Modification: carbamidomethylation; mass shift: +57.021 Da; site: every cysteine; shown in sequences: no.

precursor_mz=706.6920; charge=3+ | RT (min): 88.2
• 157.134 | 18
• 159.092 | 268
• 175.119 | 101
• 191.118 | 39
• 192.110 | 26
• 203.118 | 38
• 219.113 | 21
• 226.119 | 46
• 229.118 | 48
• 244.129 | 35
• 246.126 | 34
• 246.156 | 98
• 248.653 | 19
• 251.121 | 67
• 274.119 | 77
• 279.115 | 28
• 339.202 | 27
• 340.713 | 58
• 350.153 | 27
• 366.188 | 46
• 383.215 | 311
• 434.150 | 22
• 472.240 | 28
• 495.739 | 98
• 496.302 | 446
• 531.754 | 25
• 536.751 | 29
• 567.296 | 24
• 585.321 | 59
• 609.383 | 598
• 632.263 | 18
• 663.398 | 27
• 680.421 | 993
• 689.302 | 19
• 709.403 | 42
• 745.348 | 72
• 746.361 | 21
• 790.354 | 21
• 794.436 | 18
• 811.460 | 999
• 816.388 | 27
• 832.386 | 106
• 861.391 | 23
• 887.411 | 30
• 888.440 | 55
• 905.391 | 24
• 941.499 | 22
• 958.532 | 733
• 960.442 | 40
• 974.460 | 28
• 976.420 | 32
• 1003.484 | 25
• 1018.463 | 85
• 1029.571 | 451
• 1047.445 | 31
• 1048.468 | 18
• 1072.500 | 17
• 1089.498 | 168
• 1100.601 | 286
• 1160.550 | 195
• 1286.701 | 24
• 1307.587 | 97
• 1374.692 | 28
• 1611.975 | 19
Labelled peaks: 175.12 (y1), 246.16 (y2), 383.22 (y3), 192.11 (y3 2+), 496.30 (y4), 248.65 (y4 2+), 609.38 (y5), 680.42 (y6), 340.71 (y6 2+), 811.46 (y7), 958.53 (y8), 1029.57 (y9), 1100.60 (y10), 1286.70 (y11), 229.12 (b2), 472.24 (b4), 585.32 (b5), 745.35 (b6), 832.39 (b7), 1018.46 (b8), 1089.50 (b9), 1160.55 (b10), 366.19 (y3-NH3), 663.40 (y6-NH3), 794.44 (y7-NH3), 941.50 (y8-NH3), 536.75 (b9-NH3 2+), 191.12 (internal AF-CO), 219.11 (internal AF), 244.13 (internal DK), 251.12 (internal FM-CO), 274.12 (internal SW), 279.12 (internal FM), 350.15 (internal AFM), 434.15 (internal CSW), 159.09 (W immonium)
Matches:
1. IDDKLCSWAAFMALLHAR (confidence 99%)
PTMs: only the fixed ones
Chemical formula: C95H148N26O25S2
Calculated monoisotopic mass: 2117.0550 Da
Cleavages seen: 15 of 17
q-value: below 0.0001
From protein: Vacuolar aminopeptidase 1 (SMACR_04402, A0A8S8ZKZ4)
Protein positions: 313-330
Organism: Sordaria macrospora
Neutral mass: 2117.054 Da
Residues the ladder does not order: I1-D2, D3-K4

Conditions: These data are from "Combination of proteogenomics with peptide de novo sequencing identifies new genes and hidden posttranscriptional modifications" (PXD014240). The sample originates from Sordaria macrospora. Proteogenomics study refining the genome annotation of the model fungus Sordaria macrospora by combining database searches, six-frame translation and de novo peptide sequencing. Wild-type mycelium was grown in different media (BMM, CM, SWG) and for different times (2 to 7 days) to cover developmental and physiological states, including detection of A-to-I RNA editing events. Conditions of this sample: strain: R19027 (wild type); genotype: wild type; genome: PRJNA391581; material: mycelium; time: 7 days; medium: BMM liquid medium; method: trypsin digestion, pH 8. Cleaved with trypsin.